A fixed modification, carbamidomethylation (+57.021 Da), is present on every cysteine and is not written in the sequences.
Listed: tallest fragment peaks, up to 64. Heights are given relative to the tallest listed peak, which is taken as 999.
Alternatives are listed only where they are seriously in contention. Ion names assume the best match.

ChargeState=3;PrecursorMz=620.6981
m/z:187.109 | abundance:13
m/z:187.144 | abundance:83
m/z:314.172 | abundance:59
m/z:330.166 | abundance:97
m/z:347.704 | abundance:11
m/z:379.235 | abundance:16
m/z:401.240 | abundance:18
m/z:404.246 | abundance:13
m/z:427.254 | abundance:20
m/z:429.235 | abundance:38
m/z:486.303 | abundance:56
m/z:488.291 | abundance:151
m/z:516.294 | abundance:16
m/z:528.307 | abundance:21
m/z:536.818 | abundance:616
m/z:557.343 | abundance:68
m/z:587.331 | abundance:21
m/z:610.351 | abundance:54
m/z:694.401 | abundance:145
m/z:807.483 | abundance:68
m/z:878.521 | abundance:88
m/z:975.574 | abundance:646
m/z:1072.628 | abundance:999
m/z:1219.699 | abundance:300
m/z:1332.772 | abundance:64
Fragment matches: 486.303 y4; 557.343 y5; 694.401 y6; 347.704 y6^2; 807.483 y7; 404.246 y7^2; 878.521 y8; 975.574 y9; 488.291 y9^2; 1072.628 y10; 536.818 y10^2; 1219.699 y11; 610.351 y11^2; 1332.772 y12; 330.166 b3; 429.235 b4; 528.307 b5; 187.144 a2; 401.240 a4; 314.172 int. DVV; 379.235 int. PPAL; 427.254 int. IDVV; 516.294 int. PPALH; 587.331 int. PPALHA
Sequence: TIDVVIFPPALHAPLTR, almost certain, 99%
Calculated monoisotopic mass: 1859.0669 Da; Intensity explained: 100%; Cleavages seen: 11 of 16; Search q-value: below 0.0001; Taxon: Toxoplasma gondii

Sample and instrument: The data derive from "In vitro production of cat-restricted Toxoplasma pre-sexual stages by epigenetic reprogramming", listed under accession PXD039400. The study's record names Homo sapiens and Toxoplasma gondii RH. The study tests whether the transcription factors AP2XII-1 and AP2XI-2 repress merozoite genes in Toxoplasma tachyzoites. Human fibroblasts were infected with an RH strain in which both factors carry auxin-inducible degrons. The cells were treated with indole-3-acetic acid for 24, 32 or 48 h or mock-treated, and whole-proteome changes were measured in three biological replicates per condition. The sample: strain: RH AP2XII-1 mAID / AP2XI-2 mAID; material: infected human foreskin fibroblast cells; genotype: AP2XII-1 and AP2XI-2 conditional double knockdown (auxin-inducible degron); treatment: indole-3-acetic acid (AP2 depletion); time: 48 h; medium: DMEM with 10% fetal bovine serum. The peptides result from digestion with trypsin. These spectra were measured on Q Exactive HF.